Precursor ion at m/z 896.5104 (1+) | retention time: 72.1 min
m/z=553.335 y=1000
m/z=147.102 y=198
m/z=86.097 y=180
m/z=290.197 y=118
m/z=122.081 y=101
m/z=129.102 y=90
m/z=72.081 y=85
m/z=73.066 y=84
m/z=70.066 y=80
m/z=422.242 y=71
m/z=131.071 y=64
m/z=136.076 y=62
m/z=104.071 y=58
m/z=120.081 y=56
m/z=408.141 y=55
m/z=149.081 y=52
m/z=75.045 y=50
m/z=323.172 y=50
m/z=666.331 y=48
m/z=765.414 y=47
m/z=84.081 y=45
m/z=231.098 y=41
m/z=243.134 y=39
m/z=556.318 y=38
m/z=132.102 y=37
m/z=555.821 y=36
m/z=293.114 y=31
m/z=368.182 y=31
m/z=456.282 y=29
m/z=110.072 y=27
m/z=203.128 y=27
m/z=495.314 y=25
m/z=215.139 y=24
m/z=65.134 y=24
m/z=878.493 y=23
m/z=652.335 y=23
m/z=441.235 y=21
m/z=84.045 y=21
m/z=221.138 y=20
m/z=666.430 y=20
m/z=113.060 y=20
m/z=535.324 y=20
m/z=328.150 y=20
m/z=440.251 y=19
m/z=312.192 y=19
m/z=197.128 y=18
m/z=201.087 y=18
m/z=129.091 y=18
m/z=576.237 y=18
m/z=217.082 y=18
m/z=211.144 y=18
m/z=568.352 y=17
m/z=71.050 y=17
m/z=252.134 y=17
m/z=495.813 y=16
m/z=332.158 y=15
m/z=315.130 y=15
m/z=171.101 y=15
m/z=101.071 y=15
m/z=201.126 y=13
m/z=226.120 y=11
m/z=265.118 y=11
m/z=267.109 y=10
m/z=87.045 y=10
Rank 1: ETLPINPL
Estimated confidence: weak, 40%
Other possibilities: TEIPPGAVI [very weak, 25%]
More than one peptide fits the precursor and some of the fragments.
Observed mass: 895.503 Da
Labelled peaks (top candidate):
m/z=553.335 y=1000 id=y5
m/z=147.102 y=198 id=n/a
m/z=86.097 y=180 id=immonium L/I
m/z=290.197 y=118 id=n/a
m/z=122.081 y=101 id=n/a
m/z=129.102 y=90 id=n/a
m/z=72.081 y=85 id=n/a
m/z=73.066 y=84 id=n/a
m/z=70.066 y=80 id=immonium P
m/z=422.242 y=71 id=PINP internal
m/z=131.071 y=64 id=n/a
m/z=136.076 y=62 id=n/a
m/z=104.071 y=58 id=n/a
m/z=120.081 y=56 id=n/a
m/z=408.141 y=55 id=n/a
m/z=149.081 y=52 id=n/a
m/z=75.045 y=50 id=n/a
m/z=323.172 y=50 id=n/a
m/z=666.331 y=48 id=n/a
m/z=765.414 y=47 id=b7
m/z=84.081 y=45 id=n/a
m/z=231.098 y=41 id=b2
m/z=243.134 y=39 id=n/a
m/z=556.318 y=38 id=n/a
m/z=132.102 y=37 id=y1
m/z=555.821 y=36 id=n/a
m/z=293.114 y=31 id=n/a
m/z=368.182 y=31 id=n/a
m/z=456.282 y=29 id=y4
m/z=110.072 y=27 id=n/a
m/z=203.128 y=27 id=n/a
m/z=495.314 y=25 id=n/a
m/z=215.139 y=24 id=TL internal
m/z=65.134 y=24 id=n/a
m/z=878.493 y=23 id=precursor-H2O
m/z=652.335 y=23 id=n/a
m/z=441.235 y=21 id=b4
m/z=84.045 y=21 id=immonium E-H2O
m/z=221.138 y=20 id=n/a
m/z=666.430 y=20 id=n/a
m/z=113.060 y=20 id=n/a
m/z=535.324 y=20 id=n/a
m/z=328.150 y=20 id=n/a
m/z=440.251 y=19 id=n/a
m/z=312.192 y=19 id=TLP internal
m/z=197.128 y=18 id=TL-H2O internal
m/z=201.087 y=18 id=n/a
m/z=129.091 y=18 id=n/a
m/z=576.237 y=18 id=n/a
m/z=217.082 y=18 id=n/a
m/z=211.144 y=18 id=y2-H2O
m/z=568.352 y=17 id=n/a
m/z=71.050 y=17 id=n/a
m/z=252.134 y=17 id=n/a
m/z=495.813 y=16 id=n/a
m/z=332.158 y=15 id=n/a
m/z=315.130 y=15 id=n/a
m/z=171.101 y=15 id=n/a
m/z=101.071 y=15 id=n/a
m/z=201.126 y=13 id=n/a
m/z=226.120 y=11 id=n/a
m/z=265.118 y=11 id=n/a
m/z=267.109 y=10 id=n/a
m/z=87.045 y=10 id=n/a

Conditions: The analysed material came from Homo sapiens. Sample conditions: strain: HMy2.C1R transfected with HLA-B*40:02; material: B lymphoblastoid cells; extract: HLA class I-bound peptides (W6/32 immunoaffinity, acid elution). The workflow contained no protease digestion step. Acquisition: HCD on Q Exactive.